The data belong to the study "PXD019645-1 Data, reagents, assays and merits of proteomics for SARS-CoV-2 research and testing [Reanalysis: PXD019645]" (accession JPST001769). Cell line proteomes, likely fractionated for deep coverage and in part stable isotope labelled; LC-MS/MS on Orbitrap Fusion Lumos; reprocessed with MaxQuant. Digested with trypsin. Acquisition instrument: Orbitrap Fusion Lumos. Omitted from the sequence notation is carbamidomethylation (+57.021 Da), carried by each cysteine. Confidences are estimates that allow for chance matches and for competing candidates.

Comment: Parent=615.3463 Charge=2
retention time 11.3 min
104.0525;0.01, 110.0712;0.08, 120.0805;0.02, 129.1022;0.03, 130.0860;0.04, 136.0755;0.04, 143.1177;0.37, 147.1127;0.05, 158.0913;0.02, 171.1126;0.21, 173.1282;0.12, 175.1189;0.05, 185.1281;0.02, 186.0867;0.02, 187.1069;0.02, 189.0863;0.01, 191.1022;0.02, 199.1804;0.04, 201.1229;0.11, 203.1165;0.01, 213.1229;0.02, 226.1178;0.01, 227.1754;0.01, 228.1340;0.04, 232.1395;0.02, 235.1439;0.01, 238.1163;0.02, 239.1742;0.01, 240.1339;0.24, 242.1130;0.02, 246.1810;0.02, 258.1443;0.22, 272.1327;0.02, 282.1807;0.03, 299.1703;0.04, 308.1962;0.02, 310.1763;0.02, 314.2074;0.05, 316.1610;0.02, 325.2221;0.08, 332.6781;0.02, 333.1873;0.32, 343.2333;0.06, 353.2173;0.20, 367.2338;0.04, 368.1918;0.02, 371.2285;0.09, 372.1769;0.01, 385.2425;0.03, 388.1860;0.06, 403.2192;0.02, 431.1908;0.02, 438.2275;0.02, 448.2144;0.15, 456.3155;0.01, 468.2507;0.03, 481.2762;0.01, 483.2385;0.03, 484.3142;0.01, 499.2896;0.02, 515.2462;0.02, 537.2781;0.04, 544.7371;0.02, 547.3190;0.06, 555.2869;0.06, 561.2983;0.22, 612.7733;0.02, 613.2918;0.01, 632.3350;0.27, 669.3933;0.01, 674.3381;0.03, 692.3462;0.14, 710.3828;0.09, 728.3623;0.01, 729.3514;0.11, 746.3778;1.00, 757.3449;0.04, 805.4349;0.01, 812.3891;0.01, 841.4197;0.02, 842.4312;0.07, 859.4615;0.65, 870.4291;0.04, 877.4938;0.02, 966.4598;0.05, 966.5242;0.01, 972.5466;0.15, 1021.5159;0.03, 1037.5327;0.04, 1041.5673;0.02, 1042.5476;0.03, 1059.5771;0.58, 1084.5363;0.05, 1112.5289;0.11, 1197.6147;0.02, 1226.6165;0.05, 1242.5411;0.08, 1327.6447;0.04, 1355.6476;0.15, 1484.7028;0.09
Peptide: AVSLINAIDTGR
Probability: 99%
Intensity explained: 71%
Neutral mass: 1228.678 Da
Order taken from the database: A1-V2
Peak labels: {"y7": 746.38, "y8": 859.46, "y10": 1059.58, "a2": 143.12, "y3": 333.19, "y6": 632.34, "b3-H2O": 240.13, "b3": 258.14, "y5": 561.30, "b2": 171.11, "b4-H2O": 353.22, "y4": 448.21, "y9": 972.55, "SL-CO internal": 173.13, "y7-NH3": 729.35, "SL internal": 201.12, "b4": 371.23, "y8-NH3": 842.43, "a4": 343.23, "y1": 175.12, "SLI internal": 314.21, "INA internal": 299.17, "LI-CO internal": 199.18, "IN internal": 228.13, "y10-NH3": 1042.55, "y2": 232.14, "AI internal": 185.13, "y1-NH3": 158.09, "y4-NH3": 431.19, "VS internal": 187.11, "y3-NH3": 316.16, "y10-H2O": 1041.57, "NA internal": 186.09, "LI internal": 227.18, "y7-H2O": 728.36, "b7": 669.39, "b5": 484.31, "a5": 456.32}